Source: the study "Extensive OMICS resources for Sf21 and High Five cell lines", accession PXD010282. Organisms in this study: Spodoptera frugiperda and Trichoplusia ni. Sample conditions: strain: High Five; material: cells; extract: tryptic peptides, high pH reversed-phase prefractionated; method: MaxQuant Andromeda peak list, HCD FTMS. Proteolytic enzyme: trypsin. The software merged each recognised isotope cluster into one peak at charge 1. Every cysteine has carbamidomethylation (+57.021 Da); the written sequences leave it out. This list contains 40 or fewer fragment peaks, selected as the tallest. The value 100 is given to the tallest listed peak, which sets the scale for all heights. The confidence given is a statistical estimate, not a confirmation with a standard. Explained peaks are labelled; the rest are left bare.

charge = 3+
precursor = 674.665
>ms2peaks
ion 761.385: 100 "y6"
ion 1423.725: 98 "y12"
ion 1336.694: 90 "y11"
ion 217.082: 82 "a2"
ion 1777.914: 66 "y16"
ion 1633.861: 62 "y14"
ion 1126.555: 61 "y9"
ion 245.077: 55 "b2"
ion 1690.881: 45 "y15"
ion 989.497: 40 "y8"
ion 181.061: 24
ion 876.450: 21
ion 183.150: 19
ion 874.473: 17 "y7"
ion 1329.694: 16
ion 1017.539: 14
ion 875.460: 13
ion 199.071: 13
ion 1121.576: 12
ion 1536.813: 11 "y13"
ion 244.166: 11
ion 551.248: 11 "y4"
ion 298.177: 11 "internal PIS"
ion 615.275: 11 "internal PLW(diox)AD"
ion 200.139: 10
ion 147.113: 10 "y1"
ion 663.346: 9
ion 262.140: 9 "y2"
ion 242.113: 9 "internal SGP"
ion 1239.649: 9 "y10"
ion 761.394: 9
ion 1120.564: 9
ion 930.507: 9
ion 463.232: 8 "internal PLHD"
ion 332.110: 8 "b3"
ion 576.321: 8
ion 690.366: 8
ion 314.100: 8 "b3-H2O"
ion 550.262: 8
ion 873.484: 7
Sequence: DESGPISPLHDIPLW(diox)ADK
ID confidence: 0.85
PTMs: dioxidation on W15
Chemical formula: C90H136N22O31
Share of listed intensity explained: 79%
Bond coverage: 14 of 17
Neutral mass: 2020.973 Da
Order not shown by the fragments: D1-E2, P13-L14, W15-A16